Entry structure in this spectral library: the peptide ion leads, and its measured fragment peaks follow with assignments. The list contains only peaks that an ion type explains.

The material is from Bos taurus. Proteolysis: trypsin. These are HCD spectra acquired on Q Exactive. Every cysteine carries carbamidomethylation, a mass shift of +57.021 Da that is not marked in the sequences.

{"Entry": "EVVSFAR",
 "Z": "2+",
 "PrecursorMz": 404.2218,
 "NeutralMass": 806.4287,
 "peaks": [[159.113, 5, "int(VS-CO)"], [175.119, 29, "y1"], [187.108, 6, "int(VS)"], [201.123, 44, "a2"], [207.113, 6, "int(SF-CO)"], [211.108, 8, "b2-H2O"], [229.120, 9, "b2"], [235.108, 5, "int(SF)"], [246.156, 11, "y2"], [290.165, 5, "y5²⁺"], [310.177, 5, "b3-H2O"], [393.224, 23, "y3"], [480.256, 100, "y4"], [579.325, 65, "y5"]]}
Probability correct: 0.99

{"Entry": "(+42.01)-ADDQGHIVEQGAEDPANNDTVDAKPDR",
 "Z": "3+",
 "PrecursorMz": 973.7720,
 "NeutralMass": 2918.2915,
 "peaks": [[175.119, 20, "y1"], [387.198, 67, "y3"], [413.168, 10, "int(AEDP)"], [431.177, 8, "int(DTVD)"], [451.241, 10, "y8²⁺"], [512.210, 10, "int(PANND)"], [515.293, 9, "y4"], [586.328, 38, "y5"], [596.764, 13, "b11²⁺"], [622.796, 8, "y11²⁺"], [666.245, 29, "b6"], [698.329, 17, "y13-NH3²⁺"], [701.359, 18, "y6"], [706.843, 100, "y13²⁺"], [764.354, 11, "y14²⁺"], [779.332, 26, "b7"], [800.428, 8, "y7"], [878.401, 33, "b8"], [901.474, 15, "y8"], [968.102, 18, "precursor-NH3³⁺"], [1007.442, 21, "b9"], [1016.500, 13, "y9"], [1070.997, 6, "y20²⁺"], [1071.497, 11, "y20²⁺+i"], [1130.541, 12, "y10"], [1135.512, 20, "b10"], [1192.521, 8, "b11"], [1244.588, 11, "y11"], [1263.553, 12, "b12"], [1392.601, 15, "b13"], [1412.665, 23, "y13"], [1507.635, 50, "b14"]]}
Probability correct: 0.99

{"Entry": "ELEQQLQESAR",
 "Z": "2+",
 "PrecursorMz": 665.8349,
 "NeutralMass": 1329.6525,
 "peaks": [[175.119, 39, "y1"], [215.138, 64, "a2"], [243.133, 45, "b2"], [333.187, 38, "y3"], [354.166, 36, "b3-H2O"], [462.232, 74, "y4"], [480.246, 50, "y8²⁺"], [590.289, 98, "y5"], [703.376, 100, "y6"], [959.491, 59, "y8"], [1088.536, 44, "y9"]]}
Probability correct: 0.99

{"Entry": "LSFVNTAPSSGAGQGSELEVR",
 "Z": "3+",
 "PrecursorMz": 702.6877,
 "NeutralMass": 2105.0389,
 "peaks": [[175.119, 16, "y1"], [186.087, 14, "int(GQ)"], [201.123, 19, "b2"], [216.098, 14, "int(NT)"], [274.189, 26, "y2"], [330.181, 17, "b3-H2O"], [403.229, 14, "y3"], [516.314, 19, "y4"], [645.349, 16, "y5"], [687.336, 43, "y14²⁺"], [715.376, 21, "b7-H2O"], [716.361, 15, "b7-NH3"], [732.393, 26, "y6"], [733.381, 17, "b7"], [789.410, 100, "y7"], [917.462, 16, "b9"], [974.487, 46, "y9"]]}
Probability correct: 0.99